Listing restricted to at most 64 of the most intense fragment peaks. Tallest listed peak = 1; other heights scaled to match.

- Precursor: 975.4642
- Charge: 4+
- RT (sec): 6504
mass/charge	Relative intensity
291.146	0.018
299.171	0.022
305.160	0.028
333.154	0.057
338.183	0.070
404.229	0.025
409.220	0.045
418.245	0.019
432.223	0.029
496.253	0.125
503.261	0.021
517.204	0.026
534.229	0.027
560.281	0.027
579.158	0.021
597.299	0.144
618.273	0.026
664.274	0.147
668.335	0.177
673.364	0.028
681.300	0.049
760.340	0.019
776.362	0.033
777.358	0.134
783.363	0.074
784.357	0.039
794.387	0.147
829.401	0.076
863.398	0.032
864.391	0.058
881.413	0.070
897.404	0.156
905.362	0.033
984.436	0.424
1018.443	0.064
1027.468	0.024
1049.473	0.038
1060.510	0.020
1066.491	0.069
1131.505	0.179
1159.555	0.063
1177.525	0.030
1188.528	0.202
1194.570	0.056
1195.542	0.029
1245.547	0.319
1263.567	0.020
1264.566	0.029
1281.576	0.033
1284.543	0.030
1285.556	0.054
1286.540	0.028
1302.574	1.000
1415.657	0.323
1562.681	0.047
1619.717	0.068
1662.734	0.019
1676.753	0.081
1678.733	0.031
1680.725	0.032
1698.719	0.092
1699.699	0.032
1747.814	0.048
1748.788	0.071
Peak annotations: [(1302.574, "y13+"), (984.436, "y9+"), (1415.657, "y14+"), (1245.547, "y12+"), (1188.528, "y11+"), (1131.505, "y10+"), (668.335, "y6+"), (897.404, "y8+"), (794.387, "b7+"), (664.274, "b6-NH3+"), (597.299, "y5+"), (777.358, "b7-NH3+"), (496.253, "y4+"), (1698.719, "b17+"), (1676.753, "y17+"), (783.363, "y7+"), (881.413, "b8+"), (338.183, "y2+"), (1066.491, "b10+"), (864.391, "b8-NH3+"), (333.154, "b3+"), (1194.570, "b11+"), (1285.556, "y13-NH3+"), (681.300, "b6+"), (1747.814, "y18+"), (409.220, "y3+"), (1049.473, "b10-NH3+"), (776.362, "b7-H2O+"), (1281.576, "b12+"), (1680.725, "b17-H2O+"), (863.398, "b8-H2O+"), (1284.543, "y13-H2O+"), (1177.525, "b11-NH3+"), (1264.566, "b12-NH3+"), (305.160, "a3+"), (534.229, "b5+"), (517.204, "b5-NH3+"), (299.171, "internal GAVA"), (1263.567, "b12-H2O+")]
Suggested sequence: QGFSNFLSGQQSSSEGGLLGAVAGGFLGGGFSNDATSAYR (confidence 99%)
Mods: none; Chemical formula: C169H252N48O59; Calculated monoisotopic mass: 3897.8194 Da; Precursor mass error: +2.1 ppm; Share of listed intensity explained: 84%; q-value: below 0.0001; Neutral mass: 3897.828 Da

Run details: The sample derives from Sordaria macrospora. The sample: strain: R19027 (wild type); genotype: wild type; genome: PRJNA391581; material: mycelium; time: 7 days; medium: BMM liquid medium; method: trypsin digestion, pH 8. The proteins underwent trypsin digestion.